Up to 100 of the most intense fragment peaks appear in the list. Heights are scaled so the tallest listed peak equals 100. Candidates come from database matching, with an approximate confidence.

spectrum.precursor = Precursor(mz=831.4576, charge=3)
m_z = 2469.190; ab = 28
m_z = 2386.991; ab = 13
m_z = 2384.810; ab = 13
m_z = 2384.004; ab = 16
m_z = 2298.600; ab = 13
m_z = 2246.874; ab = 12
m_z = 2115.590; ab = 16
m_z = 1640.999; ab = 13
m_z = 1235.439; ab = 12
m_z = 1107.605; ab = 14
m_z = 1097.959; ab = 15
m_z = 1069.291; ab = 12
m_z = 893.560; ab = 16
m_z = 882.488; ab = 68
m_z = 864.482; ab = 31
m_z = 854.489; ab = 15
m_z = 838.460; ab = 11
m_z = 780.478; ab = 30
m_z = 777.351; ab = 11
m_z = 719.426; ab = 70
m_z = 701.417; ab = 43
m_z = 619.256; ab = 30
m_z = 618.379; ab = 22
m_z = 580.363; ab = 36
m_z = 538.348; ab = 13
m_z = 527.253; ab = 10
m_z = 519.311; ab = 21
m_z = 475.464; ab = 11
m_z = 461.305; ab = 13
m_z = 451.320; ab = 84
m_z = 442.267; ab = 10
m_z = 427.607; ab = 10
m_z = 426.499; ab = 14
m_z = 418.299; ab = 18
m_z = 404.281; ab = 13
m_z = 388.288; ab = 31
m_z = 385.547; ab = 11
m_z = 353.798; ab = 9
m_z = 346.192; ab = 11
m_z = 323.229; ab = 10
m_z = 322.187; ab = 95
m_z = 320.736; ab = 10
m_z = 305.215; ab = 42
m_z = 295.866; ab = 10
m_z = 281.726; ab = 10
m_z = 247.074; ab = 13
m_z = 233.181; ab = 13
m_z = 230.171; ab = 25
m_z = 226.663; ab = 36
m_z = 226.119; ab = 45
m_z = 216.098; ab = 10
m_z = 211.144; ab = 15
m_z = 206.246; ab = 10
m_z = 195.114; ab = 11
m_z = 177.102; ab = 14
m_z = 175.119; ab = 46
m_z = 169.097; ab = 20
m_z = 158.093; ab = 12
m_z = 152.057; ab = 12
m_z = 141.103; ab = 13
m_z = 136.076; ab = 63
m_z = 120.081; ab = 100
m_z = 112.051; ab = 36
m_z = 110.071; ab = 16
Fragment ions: 451.320 is y1 +K(+304.21), 580.363 is y2 +E, 780.478 is y4 +SI, 893.560 is y5 +I, 404.281 is b1 +(+304.21)-V, 519.311 is b2 +D, 618.379 is b3 +V, 719.426 is b4 +T, 882.488 is b5 +Y, 1107.605 is b8 +PAG, 701.417 is b4-H2O, 864.482 is b5-H2O, 854.489 is a5, 141.103 is internal-PA-CO, 169.097 is internal-PA, 226.119 is internal-PAG, 247.074 is internal-MD, 619.256 is internal-PAGFMD, 120.081 is immonium F, 136.076 is immonium Y, 305.215 is intact tag
Match: (+304.21)-VDVTYPAGFMDVISIEK(+304.21) (confidence 0.99)
Modifications: a TMTpro tag on the N-terminus and a TMTpro tag on K17 | Chemical formula: C102[13C]14H184N20[15N]4O33S | Calculated monoisotopic mass: 2491.3529 Da | Share of listed intensity explained: 52% | Source protein: Small ribosomal subunit protein eS4, Y isoform 1 (RPS4Y1, P22090) | Location: 78-94 | Measured neutral mass: 2491.351 Da | Stretches of unproven order: P6-G8, F9-V12, S14-I15

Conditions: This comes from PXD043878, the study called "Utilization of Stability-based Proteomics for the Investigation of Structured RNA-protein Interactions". Source organism: Homo sapiens. Recorded for this sample: strain: LNCaP; material: nuclear lysate. Protease used: trypsin. Fragmentation: HCD; instrument: Orbitrap Exploris 480.